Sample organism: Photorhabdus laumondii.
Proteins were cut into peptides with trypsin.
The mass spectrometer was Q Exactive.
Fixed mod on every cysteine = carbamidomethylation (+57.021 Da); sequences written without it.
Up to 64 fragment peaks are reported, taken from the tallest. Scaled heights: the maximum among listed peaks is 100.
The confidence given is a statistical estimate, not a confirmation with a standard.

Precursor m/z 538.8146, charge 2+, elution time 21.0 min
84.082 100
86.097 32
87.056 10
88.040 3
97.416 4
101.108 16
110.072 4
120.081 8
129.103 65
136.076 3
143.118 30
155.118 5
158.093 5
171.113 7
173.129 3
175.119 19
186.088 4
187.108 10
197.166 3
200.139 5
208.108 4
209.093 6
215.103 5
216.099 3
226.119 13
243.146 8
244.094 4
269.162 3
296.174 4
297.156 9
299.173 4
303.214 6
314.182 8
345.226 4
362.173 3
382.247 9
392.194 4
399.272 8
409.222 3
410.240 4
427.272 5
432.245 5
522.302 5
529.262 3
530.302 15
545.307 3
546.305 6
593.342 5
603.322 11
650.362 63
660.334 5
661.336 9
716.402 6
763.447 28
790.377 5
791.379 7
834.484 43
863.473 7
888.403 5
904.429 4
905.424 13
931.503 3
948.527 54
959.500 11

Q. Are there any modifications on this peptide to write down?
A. None.

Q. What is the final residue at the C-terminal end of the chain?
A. Arginine (R)

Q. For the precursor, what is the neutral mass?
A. 1075.615 Da = 2 × (m/z − 1.00728).

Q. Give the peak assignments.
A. y(1) (175.119); y(3) (409.222); y(4) (522.302); y(5) (593.342); y(6) (650.362); y(7) (763.447); y(8) (834.484); y(9) (948.527); b(2) (243.146); b(3) (314.182); y(1)-NH3 (158.093); y(3)-NH3 (392.194); y(9)-NH3 (931.503); b(2)-NH3 (226.119); b(3)-H2O (296.174); b(3)-NH3 (297.156); b(4)-NH3 (410.240); b(6)-H2O++ (269.162); a(1) (101.108); parent-NH3++ (530.302); int. IG-CO (143.118); int. IG (171.113); int. NA (186.088); int. NAI (299.173); immonium K-NH3 (84.082); immonium L/I (86.097); immonium N (87.056); immonium Y (136.076)

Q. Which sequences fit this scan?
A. KNAIGAIYAR
Match probability: 99%
Other possibilities: -

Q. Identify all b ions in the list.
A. b2 and b3.

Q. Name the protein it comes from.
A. Nucleoside diphosphate kinase (ndk, Q7N710), residues 17 to 26.